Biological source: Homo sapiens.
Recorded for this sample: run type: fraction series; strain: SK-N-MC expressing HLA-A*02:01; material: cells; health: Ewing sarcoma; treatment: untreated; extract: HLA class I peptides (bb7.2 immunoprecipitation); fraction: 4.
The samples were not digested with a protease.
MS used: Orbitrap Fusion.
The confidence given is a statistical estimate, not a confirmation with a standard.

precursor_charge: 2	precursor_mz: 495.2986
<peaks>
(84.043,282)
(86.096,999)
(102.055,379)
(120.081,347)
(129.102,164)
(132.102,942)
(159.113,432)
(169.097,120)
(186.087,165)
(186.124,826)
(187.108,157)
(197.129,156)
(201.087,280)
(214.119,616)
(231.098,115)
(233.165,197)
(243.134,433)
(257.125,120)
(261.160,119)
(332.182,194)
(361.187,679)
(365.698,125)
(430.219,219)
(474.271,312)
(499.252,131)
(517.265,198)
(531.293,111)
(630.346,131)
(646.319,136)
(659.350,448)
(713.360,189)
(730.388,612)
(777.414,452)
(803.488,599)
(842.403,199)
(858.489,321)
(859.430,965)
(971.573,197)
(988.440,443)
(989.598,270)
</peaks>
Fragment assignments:
m/z 86.096: L/I immonium
m/z 132.102: y1
m/z 803.488: y7
m/z 159.113: a2
m/z 102.055: E immonium
m/z 858.489: b8
m/z 187.108: b2
m/z 169.097: b2-H2O
Suggested sequence: SVTELLSKL (confidence 0.90)
Modified residues: none | Chemical formula: C44H80N10O15 | Monoisotopic mass: 988.5805 Da | Precursor mass error: +2.2 ppm | Bonds covered: 2 of 8 | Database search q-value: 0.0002 | Protein match: Protein TALPID3 (KIAA0586, Q9BVV6) | Location: 191-199 | Protein's organism: Homo sapiens | Neutral mass: 988.583 Da
Another precursor seems to contribute: NVFIGQAEL (2+, m/z 495.77): b2 214.119, y3 332.182, b3 361.187, b4 474.271, y5 517.265, b5 531.293, y6 630.346, b6 659.350, b7 730.388, y7 777.414, b8 859.430